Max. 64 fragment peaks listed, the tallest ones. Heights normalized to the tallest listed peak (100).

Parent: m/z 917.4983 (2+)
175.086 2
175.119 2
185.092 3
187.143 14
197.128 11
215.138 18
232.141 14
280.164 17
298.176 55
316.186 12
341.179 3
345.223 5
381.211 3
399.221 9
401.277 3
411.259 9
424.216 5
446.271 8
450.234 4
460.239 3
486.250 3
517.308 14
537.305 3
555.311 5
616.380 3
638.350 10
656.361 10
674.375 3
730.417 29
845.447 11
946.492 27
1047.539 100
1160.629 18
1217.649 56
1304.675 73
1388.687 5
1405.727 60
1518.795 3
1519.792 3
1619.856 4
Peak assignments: 175.119 (y1+) | 232.141 (y2+) | 345.223 (y3+) | 446.271 (y4+) | 517.308 (y5+) | 616.380 (y6+) | 730.417 (y7+) | 845.447 (y8+) | 946.492 (y9+) | 1047.539 (y10+) | 1160.629 (y11+) | 1217.649 (y12+) | 1304.675 (y13+) | 1405.727 (y14+) | 1518.795 (y15+) | 1619.856 (y16+) | 215.138 (b2+) | 316.186 (b3+) | 674.375 (b7+) | 1388.687 (y14-NH3+) | 197.128 (b2-H2O+) | 298.176 (b3-H2O+) | 411.259 (b4-H2O+) | 656.361 (b7-H2O+) | 187.143 (a2+) | 1519.792 (y15+ iso1)
Candidates, best first:
* LTTLTSGITTDNVATLGR (confidence 0.99)
Monoisotopic mass: 1832.9844 Da
Precursor error: -1.3 ppm
Protein: Plastid lipid-associated protein/fibrillin conserved domain-containing protein (CHLRE_06g288850v5, A0A2K3DQ63)
Taxon: Chlamydomonas reinhardtii
Neutral mass: 1832.982 Da
Order not shown by the fragments: L1-T2

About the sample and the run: Taxon: Chlamydomonas reinhardtii. Conditions of this sample: material: soluble secretome of mating gametes; extract: SDS-PAGE gel slice, tryptic digest. Cleavage enzyme: trypsin. The spectra were recorded on Orbitrap Fusion.